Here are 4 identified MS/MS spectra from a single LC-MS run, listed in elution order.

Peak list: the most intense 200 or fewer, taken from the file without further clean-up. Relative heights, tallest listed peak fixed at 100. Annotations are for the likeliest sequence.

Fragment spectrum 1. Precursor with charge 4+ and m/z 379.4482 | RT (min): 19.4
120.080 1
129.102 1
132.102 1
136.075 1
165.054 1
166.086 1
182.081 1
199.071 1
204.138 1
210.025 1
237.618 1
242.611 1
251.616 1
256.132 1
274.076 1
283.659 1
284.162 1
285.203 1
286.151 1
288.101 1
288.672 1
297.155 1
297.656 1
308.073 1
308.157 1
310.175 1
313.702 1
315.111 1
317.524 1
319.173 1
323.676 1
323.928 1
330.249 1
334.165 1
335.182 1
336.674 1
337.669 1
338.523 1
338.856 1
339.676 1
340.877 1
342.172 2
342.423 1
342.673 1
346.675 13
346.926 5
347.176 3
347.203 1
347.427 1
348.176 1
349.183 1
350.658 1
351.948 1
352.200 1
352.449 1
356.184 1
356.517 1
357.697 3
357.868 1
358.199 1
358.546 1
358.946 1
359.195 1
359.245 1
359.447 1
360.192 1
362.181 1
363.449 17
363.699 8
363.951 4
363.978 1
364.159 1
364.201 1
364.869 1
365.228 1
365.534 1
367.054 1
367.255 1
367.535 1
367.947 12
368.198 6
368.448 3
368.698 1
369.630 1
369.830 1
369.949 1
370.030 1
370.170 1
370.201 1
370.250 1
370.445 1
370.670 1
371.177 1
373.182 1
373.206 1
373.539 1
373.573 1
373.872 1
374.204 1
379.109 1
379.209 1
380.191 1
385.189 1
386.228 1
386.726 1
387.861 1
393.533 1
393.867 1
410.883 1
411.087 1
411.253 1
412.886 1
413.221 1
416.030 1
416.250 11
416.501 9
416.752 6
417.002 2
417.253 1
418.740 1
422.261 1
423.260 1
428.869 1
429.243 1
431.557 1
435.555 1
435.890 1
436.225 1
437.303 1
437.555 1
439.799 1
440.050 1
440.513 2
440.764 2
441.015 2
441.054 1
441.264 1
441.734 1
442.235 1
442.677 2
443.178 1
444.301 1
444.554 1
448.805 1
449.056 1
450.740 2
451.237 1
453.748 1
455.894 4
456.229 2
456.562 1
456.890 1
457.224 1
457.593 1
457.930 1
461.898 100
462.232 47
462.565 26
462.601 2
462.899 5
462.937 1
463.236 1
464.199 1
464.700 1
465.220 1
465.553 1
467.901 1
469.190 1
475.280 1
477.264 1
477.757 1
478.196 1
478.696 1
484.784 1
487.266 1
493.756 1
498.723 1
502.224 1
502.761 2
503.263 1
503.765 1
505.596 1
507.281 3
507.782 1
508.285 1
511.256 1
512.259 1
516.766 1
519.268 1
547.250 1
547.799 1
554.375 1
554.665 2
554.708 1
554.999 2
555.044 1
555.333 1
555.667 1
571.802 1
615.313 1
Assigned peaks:
y1 132.102
b4-H2O++ 242.611
b4++ 251.616
b2 286.151
b5++ 308.157
y9+++ 338.523
y9+++ iso1 338.856
int. ITH 352.200
b9+++ 356.184
b9+++ iso1 356.517
parent-CH4SO++++ 363.449
parent-CH4SO++++ iso1 363.699
parent-CH4SO++++ iso2 363.951
parent-CH4SO++++ iso3 364.201
b3 373.182
b11+++ 412.886
b11+++ iso1 413.221
y8-CH4SO++ 418.740
y8-H2O++ 441.734
y8-H2O++ iso1 442.235
y8++ 450.740
y8++ iso1 451.237
b12+++ 461.898
b12+++ iso1 462.232
b12+++ iso2 462.565
b12+++ iso3 462.899
y9-CH4SO++ 475.280
b4 502.224
parent+++ 505.596
y9++ 507.281
y9++ iso1 507.782
y9++ iso2 508.285
y10++ 571.802
b5 615.313
Best candidate: RESEITHGRVAM(ox)L (confidence 90%)
Formula: C62H107N21O21S
Intensity explained: 59%
Bonds covered: 7 of 12

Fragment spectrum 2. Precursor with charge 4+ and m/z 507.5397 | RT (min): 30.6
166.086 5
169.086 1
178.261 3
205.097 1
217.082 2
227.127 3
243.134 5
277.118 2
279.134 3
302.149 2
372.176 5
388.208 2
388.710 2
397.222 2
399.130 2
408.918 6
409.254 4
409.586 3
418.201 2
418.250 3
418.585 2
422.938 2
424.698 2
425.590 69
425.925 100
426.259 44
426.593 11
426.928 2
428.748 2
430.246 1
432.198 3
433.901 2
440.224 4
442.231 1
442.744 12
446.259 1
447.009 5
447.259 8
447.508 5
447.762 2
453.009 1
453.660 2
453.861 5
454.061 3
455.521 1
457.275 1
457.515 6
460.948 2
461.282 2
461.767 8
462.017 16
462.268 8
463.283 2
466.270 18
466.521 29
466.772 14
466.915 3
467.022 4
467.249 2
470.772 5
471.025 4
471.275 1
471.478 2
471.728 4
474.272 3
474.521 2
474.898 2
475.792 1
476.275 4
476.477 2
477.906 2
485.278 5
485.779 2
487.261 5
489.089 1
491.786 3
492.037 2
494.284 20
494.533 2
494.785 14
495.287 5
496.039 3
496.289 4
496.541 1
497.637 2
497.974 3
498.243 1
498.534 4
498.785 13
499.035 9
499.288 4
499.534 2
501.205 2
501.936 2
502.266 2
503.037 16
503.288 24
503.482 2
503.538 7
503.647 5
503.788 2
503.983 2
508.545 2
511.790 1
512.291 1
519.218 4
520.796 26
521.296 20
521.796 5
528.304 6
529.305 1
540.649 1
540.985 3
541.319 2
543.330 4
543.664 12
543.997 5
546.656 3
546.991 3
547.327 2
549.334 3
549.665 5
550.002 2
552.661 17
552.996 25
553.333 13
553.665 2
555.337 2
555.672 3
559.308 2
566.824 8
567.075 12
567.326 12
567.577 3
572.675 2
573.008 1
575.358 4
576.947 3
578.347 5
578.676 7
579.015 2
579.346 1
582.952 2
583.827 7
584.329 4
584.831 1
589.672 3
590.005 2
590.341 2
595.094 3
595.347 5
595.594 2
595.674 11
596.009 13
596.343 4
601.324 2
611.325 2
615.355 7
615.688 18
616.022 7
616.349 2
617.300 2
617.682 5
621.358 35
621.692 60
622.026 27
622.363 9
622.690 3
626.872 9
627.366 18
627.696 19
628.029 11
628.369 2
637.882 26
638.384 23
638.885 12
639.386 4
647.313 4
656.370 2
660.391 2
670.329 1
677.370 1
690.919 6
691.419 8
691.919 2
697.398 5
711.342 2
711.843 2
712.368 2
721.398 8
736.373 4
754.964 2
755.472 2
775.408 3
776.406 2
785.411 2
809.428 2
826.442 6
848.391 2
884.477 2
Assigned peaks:
y1 166.086
b2 243.134
y2-H2O 277.118
b3 372.176
y6++ 388.208
y6++ iso1 388.710
b10+++ 418.250
b10+++ iso1 418.585
y14++++ 447.009
y14++++ iso1 447.259
y14++++ iso2 447.508
y14++++ iso3 447.762
b11+++ 460.948
b11+++ iso1 461.282
b7++ 463.283
y8-H2O++ 485.278
y8-H2O++ iso1 485.779
y8++ 494.284
y8++ iso1 494.785
y8++ iso2 495.287
y4-H2O 501.205
parent-H2O++++ 503.037
parent-NH3++++ 503.288
parent-NH3++++ iso1 503.538
b12+++ 503.647
parent-NH3++++ iso2 503.788
b12+++ iso1 503.983
b8-H2O++ 511.790
b8-H2O++ iso1 512.291
y4 519.218
b8++ 520.796
b8++ iso1 521.296
b8++ iso2 521.796
b13+++ 549.334
b13+++ iso1 549.665
b13+++ iso2 550.002
y13+++ 552.661
y13+++ iso1 552.996
y13+++ iso2 553.333
y13+++ iso3 553.665
int. ERRI 555.337
b14+++ 578.347
b14+++ iso1 578.676
b14+++ iso2 579.015
b14+++ iso3 579.346
y14+++ 595.674
y14+++ iso1 596.009
y14+++ iso2 596.343
b15+++ 621.358
b15+++ iso1 621.692
b15+++ iso2 622.026
b15+++ iso3 622.363
b10++ 626.872
y5 647.313
b11++ 690.919
b11++ iso1 691.419
b11++ iso2 691.919
b12++ 754.964
b12++ iso1 755.472
y6 775.408
y6 iso1 776.406
Best candidate: LEERRIKDLVKKHSEF (confidence 99%)
Formula: C90H151N27O26
Intensity explained: 37%
Bonds covered: 10 of 15
Protein match: Histidine kinase/HSP90-like ATPase domain-containing protein (CHLRE_09g386750v5, A8J1U1)
Protein positions: 189-204

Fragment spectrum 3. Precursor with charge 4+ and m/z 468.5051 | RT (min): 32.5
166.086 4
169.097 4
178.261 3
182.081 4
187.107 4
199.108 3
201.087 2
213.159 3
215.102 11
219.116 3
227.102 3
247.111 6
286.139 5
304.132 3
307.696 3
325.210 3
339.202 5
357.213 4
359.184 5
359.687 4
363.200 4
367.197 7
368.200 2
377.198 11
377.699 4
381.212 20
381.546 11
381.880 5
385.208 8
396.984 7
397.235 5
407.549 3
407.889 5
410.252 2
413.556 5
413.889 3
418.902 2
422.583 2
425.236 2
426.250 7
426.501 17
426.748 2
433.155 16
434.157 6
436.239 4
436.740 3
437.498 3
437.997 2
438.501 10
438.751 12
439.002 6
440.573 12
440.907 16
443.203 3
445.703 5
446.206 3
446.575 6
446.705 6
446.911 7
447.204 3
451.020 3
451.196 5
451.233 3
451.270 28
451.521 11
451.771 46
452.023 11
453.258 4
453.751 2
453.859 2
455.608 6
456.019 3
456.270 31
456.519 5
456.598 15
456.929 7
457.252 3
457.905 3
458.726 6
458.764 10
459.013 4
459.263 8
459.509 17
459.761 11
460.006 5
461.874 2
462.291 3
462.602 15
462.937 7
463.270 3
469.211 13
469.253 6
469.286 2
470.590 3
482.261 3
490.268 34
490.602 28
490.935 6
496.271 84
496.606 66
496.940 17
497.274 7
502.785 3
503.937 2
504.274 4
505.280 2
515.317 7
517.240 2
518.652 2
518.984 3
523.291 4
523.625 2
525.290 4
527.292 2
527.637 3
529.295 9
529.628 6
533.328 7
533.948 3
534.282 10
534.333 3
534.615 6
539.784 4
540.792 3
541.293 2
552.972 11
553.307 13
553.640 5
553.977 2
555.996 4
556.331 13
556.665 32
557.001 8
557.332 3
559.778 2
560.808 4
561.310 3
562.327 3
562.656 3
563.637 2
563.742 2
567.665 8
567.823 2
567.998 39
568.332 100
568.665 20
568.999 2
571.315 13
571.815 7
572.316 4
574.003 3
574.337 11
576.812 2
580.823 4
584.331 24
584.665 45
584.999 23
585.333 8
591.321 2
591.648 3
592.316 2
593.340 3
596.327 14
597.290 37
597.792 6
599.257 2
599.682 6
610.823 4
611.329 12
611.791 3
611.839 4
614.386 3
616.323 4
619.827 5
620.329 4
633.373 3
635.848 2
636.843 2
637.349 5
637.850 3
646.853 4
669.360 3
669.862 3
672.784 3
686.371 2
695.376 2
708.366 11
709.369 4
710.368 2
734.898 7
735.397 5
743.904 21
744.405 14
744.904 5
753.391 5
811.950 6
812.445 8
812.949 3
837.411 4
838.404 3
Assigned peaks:
y1 166.086
a2 187.107
b2 215.102
b3 286.139
y5++ 325.210
a4 357.213
b4-H2O 367.197
b4-H2O iso1 368.200
b4 385.208
y11+++ 407.889
b5 482.261
y14+++ 496.271
y14+++ iso1 496.606
y14+++ iso2 496.940
y14+++ iso3 497.274
y9++ 525.290
y15+++ 529.295
y15+++ iso1 529.628
y16+++ 552.972
y16+++ iso1 553.307
y16+++ iso2 553.640
y16+++ iso3 553.977
y10++ 560.808
y10++ iso1 561.310
y17+++ 591.321
y11++ 611.329
y12++ 646.853
y13-H2O++ 686.371
y13++ 695.376
y14-H2O++ 734.898
y14-H2O++ iso1 735.397
y14++ 743.904
y14++ iso1 744.405
y14++ iso2 744.904
Best candidate: VDAVPPATAVDADRKAKF (confidence 90%)
Formula: C83H135N23O26
Intensity explained: 22%
Bonds covered: 11 of 17
Protein match: VWFA domain-containing protein (CHLRE_09g401900v5, A0A2K3DCR6)
Protein positions: 793-810

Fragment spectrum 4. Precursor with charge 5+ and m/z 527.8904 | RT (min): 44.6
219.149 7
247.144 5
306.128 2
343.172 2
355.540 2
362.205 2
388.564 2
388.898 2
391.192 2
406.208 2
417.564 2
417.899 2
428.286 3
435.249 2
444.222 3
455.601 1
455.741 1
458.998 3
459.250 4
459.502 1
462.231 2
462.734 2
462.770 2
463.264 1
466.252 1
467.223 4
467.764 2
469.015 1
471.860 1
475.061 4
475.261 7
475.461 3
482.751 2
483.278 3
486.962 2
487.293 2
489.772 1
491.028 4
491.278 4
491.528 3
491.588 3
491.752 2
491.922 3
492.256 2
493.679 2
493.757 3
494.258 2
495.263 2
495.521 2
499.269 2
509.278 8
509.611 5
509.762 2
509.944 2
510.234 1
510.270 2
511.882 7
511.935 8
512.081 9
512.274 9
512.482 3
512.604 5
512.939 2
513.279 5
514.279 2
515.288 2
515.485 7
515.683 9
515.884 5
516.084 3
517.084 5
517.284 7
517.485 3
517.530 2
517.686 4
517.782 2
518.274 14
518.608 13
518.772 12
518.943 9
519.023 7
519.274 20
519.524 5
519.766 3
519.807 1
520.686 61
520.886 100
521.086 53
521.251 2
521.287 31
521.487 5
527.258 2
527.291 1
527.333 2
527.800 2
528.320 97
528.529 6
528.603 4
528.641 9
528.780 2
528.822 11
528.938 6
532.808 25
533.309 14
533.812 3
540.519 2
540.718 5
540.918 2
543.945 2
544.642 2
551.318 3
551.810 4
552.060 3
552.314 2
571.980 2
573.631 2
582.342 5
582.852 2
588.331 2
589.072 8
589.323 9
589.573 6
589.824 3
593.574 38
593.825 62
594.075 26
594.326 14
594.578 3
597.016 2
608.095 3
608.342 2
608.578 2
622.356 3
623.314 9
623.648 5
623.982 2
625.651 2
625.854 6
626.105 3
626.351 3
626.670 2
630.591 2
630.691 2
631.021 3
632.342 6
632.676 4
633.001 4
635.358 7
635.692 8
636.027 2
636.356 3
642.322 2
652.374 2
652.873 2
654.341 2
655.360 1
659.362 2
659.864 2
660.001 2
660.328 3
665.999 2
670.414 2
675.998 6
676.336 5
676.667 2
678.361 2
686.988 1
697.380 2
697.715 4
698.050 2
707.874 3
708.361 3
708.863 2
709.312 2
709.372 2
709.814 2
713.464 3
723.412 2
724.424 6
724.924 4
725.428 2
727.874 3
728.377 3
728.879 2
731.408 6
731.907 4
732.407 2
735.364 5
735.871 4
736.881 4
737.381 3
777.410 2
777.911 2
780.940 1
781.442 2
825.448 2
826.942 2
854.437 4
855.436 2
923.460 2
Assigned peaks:
a2 219.149
b2 247.144
y9+++ 355.540
y6++ 362.205
y10+++ 388.564
y10+++ iso1 388.898
b7++ 444.222
y21^5 459.250
y8++ 483.278
b14+++ 491.588
b14+++ iso1 491.922
b14+++ iso2 492.256
b8++ 493.757
b8++ iso1 494.258
y9++ 532.808
y4-H2O 533.309
y4 551.318
y10++ 582.342
y5 622.356
b5 635.358
b5 iso1 636.356
y12-H2O++ 652.374
y12-H2O++ iso1 652.873
b14-H2O++ 727.874
b14-H2O++ iso1 728.377
b14-H2O++ iso2 728.879
y14-H2O++ 731.408
y14-H2O++ iso1 731.907
y14-H2O++ iso2 732.407
b15-H2O++ 777.410
b15-H2O++ iso1 777.911
y15-H2O++ 780.940
y15-H2O++ iso1 781.442
b16-H2O++ 826.942
Best candidate: VFPKYDHVAVGTGTVVNKTAIKQY (confidence 90%)
Formula: C122H191N31O34
Intensity explained: 11%
Bonds covered: 11 of 23
Protein match: Geranylgeranyl diphosphate reductase, chloroplastic (CHLRE_01g050950v5, A8HNE8)
Protein positions: 289-312

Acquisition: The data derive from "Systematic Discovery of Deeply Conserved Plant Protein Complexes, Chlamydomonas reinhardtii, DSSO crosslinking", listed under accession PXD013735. Sampled organism(s): Chlamydomonas reinhardtii. Sample details: run type: fraction series; strain: UTEX 90; material: whole-cell native extract; treatment: DSSO crosslinking (0.5 mM, 1 hour); extract: size exclusion chromatography fraction of native extract; fraction: SEC fraction 19. Protease: chymotrypsin. The fragmentation method was CID, and the measurements were made on Orbitrap Fusion Lumos.